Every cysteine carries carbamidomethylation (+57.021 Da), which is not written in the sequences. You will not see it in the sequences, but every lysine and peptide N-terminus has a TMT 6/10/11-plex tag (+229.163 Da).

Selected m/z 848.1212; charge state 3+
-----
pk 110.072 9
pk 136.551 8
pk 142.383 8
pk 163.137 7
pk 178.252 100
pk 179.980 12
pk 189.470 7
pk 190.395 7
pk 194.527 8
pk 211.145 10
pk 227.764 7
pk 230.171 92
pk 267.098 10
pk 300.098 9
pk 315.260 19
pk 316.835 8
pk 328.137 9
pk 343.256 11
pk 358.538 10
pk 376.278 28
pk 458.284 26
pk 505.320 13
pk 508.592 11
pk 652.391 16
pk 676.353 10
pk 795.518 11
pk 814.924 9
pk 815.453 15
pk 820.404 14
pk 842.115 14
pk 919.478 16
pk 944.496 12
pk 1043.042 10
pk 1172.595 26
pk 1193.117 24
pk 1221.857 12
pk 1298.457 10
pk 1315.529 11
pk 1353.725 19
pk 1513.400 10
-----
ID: IDW(diox)GSVNRPIAQEYFEK
Match probability: 0.90
Elemental formula: C110[13C]8H178N26[15N]2O34
Theoretical neutral mass: 2541.3269 Da
Precursor error: +5.8 ppm
Protein's organism: Desulfitobacterium hafniense
Observed mass: 2541.342 Da
Peak assignments: {"cleaved tag": 230.171, "a1": 315.260, "b1": 343.256, "y1": 376.278, "b2": 458.284, "y2": 505.320, "y3": 652.391, "b3": 676.353, "y4": 815.453, "b5": 820.404, "parent-18^3": 842.115, "b6": 919.478, "y5": 944.496, "y15^2": 1043.042, "b8-17": 1172.595, "y9": 1353.725}

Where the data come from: The sample under study is from Desulfitobacterium hafniense DCB-2. Experimental condition: strain: DCB-2; material: cells; extract: OFF-Gel peptide fraction; fraction: 03. Cleavage enzyme: trypsin. The spectra come from Orbitrap Fusion Lumos, and fragmentation was by HCD.